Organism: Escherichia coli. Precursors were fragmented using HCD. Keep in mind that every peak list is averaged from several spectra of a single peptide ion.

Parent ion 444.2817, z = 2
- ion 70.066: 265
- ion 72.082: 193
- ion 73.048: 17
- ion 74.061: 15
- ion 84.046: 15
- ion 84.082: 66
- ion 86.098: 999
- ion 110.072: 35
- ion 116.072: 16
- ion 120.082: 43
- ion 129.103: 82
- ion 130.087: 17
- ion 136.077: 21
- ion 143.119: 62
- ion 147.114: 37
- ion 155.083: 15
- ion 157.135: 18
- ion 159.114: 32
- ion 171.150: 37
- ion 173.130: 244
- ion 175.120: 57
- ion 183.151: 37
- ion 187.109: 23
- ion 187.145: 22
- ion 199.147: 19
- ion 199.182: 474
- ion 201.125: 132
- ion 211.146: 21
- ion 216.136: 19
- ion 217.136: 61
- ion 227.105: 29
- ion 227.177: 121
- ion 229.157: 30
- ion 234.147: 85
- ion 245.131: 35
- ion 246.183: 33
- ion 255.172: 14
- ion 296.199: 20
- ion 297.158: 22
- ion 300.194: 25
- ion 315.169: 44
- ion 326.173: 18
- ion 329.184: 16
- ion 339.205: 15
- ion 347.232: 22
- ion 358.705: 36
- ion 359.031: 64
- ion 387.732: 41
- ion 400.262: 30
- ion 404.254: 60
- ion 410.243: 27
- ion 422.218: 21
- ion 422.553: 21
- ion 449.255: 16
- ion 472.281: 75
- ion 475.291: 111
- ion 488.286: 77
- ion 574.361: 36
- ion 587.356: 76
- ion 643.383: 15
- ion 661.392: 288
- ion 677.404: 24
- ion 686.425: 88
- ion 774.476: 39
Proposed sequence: LLSVAGLSK
How sure: 0.99
Modifications: none
Matched intensity: 67%
Order taken from the database: none
Peak assignments:
Imm-L/I: 86.10
a2: 199.18
y7: 661.39
int LS-CO: 173.13
Imm-V: 72.08
int LS: 201.13
b2: 227.18
y5: 475.29
y2: 234.15
y1-H2O: 129.10
Imm-K-NH3: 84.08
y4: 404.25
int SVAG: 315.17
y8: 774.48
y1: 147.11
y6: 574.36
int SV-CO: 159.11
int LSV: 300.19
int SV: 187.11
y3: 347.23
b3-H2O: 296.20
y2-H2O: 216.14
y1-NH3: 130.09
int AGLS: 329.18
y7-H2O: 643.38